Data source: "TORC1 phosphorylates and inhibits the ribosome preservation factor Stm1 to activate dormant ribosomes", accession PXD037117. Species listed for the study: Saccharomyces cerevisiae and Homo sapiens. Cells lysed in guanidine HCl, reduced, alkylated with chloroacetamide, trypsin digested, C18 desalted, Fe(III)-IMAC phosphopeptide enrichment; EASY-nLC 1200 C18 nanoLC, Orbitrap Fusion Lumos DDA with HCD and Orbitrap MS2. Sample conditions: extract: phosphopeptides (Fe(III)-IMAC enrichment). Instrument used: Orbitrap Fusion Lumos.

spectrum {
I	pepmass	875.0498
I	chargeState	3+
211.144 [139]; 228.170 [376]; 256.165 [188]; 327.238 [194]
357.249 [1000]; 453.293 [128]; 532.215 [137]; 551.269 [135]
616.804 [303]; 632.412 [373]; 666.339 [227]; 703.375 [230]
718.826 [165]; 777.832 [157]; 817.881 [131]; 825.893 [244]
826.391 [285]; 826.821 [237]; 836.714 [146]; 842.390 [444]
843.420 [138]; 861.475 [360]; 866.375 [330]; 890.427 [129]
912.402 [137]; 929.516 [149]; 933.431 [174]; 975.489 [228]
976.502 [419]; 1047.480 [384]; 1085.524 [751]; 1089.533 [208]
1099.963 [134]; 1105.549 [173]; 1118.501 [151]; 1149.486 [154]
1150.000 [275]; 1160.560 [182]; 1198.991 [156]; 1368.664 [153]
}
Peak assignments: none
Ranking: none found
Observed mass: 2622.128 Da